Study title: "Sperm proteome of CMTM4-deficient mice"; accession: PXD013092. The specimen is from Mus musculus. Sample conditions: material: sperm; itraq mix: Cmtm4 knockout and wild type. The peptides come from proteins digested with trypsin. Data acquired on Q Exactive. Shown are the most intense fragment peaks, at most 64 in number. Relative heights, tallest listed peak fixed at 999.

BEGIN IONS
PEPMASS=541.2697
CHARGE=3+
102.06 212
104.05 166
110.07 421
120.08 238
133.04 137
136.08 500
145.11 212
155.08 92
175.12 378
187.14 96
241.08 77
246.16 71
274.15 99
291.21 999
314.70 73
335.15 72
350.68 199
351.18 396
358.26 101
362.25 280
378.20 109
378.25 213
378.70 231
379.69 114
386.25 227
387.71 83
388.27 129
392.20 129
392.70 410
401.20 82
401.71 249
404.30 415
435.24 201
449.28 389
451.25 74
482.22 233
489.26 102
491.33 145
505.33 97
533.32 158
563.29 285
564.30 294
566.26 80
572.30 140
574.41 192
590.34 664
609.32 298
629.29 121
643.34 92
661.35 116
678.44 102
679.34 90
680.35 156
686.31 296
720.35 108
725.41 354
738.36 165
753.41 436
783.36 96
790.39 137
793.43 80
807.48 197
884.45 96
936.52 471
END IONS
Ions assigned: 291.21 = y1, 362.25 = y2, 449.28 = y3, 609.32 = y4, 738.36 = y5, 386.25 = b3, 533.32 = b4, 590.34 = b5, 753.41 = b6, 884.45 = b7, 720.35 = y5-18, 358.26 = a3, 505.33 = a4, 725.41 = a6, 102.06 = imm. E, 104.05 = imm. M, 120.08 = imm. F, 133.04 = imm. C(cam), 136.08 = imm. Y, 145.11 = tag ion
Possible peptides:
- [+144.1021]-IGAFGYMEC[+57.0215]SAK[+144.1021] [0.99]
Modified residues: an iTRAQ 4-plex tag on the N-terminus, carbamidomethylation on C9 and an iTRAQ 4-plex tag on K12
Elemental formula: C66[13C]6H112N16[15N]2O20S2
Monoisotopic mass: 1620.7884 Da
Cleavages seen: 9 of 11
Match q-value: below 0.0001
Protein: Transforming protein RhoA (Rhoa, Q9QUI0)
Position in protein: 151-162
Protein's organism: Mus musculus
Residues whose order the peaks leave open: I1-A3